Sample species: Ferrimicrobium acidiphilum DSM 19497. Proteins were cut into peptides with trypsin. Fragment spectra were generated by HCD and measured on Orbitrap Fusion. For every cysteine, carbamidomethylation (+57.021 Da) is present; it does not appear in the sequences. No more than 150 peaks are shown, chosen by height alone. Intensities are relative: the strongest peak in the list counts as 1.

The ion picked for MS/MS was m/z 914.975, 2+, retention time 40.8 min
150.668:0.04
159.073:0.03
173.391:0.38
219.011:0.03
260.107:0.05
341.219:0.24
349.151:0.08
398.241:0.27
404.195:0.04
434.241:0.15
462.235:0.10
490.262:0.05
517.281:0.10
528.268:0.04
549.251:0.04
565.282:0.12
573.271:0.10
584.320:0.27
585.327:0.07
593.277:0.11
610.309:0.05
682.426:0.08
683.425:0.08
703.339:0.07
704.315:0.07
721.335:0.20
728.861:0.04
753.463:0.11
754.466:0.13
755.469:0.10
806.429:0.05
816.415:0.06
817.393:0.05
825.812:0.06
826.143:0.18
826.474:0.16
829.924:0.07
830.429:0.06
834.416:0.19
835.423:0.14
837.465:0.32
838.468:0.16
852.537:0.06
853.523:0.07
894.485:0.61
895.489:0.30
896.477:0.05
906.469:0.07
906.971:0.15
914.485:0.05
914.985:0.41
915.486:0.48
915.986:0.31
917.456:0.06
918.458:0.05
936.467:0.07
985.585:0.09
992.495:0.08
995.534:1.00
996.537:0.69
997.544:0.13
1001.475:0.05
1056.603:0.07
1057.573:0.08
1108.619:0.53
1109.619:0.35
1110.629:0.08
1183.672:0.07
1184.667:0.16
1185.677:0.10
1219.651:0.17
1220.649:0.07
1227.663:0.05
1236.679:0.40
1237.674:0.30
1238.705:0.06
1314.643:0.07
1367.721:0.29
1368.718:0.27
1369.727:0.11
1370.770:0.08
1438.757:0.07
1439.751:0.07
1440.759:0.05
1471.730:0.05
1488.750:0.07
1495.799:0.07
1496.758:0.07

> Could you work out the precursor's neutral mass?
Mass (neutral) 1827.935 Da, computed as (m/z − 1.00728) × 2.

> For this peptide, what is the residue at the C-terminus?
K = lysine.

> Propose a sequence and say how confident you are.
1. LGYGAMQITGPGVWGPPK (99%)

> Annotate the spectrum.
y3: 341.22
y4: 398.24
y5: 584.32
y8: 837.47
y9: 894.49
y10: 995.53
y11: 1108.62
y12: 1236.68
y13: 1367.72
y14: 1438.76
y16²⁺: 829.92
b5: 462.24
b6: 593.28
b7: 721.34
b8: 834.42
b10: 992.50
y12-NH3: 1219.65
b7-NH3: 704.32
b8-H2O: 816.42
b8-NH3: 817.39
b9-H2O: 917.46
a5: 434.24
a6: 565.28
a8: 806.43
parent-NH3²⁺: 906.47
MQ internal: 260.11
GYGA internal: 349.15
y5+i: 585.33
y16²⁺+i: 830.43
b8+i: 835.42
y8+i: 838.47
y9+i: 895.49
b9-H2O+i: 918.46
y10+i: 996.54
y10+2i: 997.54
y11+i: 1109.62
y11+2i: 1110.63
y12-NH3+i: 1220.65
y12+i: 1237.67
y13+i: 1368.72
y13+2i: 1369.73
y14+i: 1439.75
y14+2i: 1440.76

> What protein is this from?
Putative oxidoreductase YdbC (ydbC1, A0A0D8FVS5), residues 20 to 37.

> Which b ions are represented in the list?
b5, b6, b7, b8 and b10.

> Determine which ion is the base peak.
Peak at m/z 995.534, assigned y10: the last 10 residues (TGPGVWGPPK), charge 1+.